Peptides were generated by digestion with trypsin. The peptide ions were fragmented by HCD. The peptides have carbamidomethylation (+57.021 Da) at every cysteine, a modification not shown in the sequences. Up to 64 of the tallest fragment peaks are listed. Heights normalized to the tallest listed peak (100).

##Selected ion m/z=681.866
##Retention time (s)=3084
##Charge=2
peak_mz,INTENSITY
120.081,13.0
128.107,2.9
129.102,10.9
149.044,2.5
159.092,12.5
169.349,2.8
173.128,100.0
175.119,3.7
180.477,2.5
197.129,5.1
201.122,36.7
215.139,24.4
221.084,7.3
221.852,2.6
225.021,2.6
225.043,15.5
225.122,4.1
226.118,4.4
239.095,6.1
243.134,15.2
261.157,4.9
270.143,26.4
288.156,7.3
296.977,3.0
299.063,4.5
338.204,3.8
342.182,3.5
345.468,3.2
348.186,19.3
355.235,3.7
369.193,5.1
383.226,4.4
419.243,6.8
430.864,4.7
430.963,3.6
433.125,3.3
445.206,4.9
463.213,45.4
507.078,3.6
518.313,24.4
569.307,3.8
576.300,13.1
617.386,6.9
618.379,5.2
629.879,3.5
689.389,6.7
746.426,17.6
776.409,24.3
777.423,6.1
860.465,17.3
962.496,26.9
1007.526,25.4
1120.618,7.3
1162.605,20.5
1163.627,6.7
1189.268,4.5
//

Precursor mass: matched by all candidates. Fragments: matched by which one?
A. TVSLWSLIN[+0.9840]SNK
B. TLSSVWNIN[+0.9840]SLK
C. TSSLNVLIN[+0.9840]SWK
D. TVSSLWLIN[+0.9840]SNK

It is A, TVSLWSLIN[+0.9840]SNK. A count of matched b and y ions gives 10 for A, 2 for B, 0 for C and 8 for D.

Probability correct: 0.99
Annotation:
ion	m/z
a2	173.128
y4	463.213
b2	201.122
y8	962.496
b3-H2O	270.143
y7	776.409
y10	1162.605
y3	348.186
y5	576.300
Imm-W	159.092
y1-H2O	129.102
b3	288.156
y6	689.389
y4-H2O	445.206
y2	261.157
b4-H2O	383.226
b5-H2O	569.307